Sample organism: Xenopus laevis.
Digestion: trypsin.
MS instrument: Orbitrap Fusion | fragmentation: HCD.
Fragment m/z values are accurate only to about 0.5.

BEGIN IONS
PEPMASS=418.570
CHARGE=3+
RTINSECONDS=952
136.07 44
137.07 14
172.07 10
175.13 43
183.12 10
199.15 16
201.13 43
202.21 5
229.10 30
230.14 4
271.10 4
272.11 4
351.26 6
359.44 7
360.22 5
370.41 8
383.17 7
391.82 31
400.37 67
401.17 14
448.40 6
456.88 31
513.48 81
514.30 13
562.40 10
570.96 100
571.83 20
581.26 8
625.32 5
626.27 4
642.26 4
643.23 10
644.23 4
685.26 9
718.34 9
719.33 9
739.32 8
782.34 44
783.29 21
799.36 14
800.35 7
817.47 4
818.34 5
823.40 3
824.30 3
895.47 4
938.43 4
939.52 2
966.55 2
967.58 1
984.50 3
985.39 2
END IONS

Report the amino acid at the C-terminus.
Arginine (R)

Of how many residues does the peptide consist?
10 residues long.

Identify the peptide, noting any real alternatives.
IDIIPNRQER (confidence 0.99)

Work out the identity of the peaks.
y1 175.13, a2 201.13, b2 229.10, y6++ 400.37, y7++ 456.88, y8++ 513.48, y9++ 570.96, y5-NH3 685.26, y6 799.36, y6 M+1 800.35, y7-NH3 895.47

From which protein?
Heat shock protein HSP 90-beta isoform X1 (LOC108716102, A0A8J1KMK0), residues 73 to 82 (not unique: other genes encoding it, 2).

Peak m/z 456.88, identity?
m/z: 456.88 | Ion: y7++ | Description: the last 7 residues (IPNRQER), charge 2+

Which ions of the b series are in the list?
b2.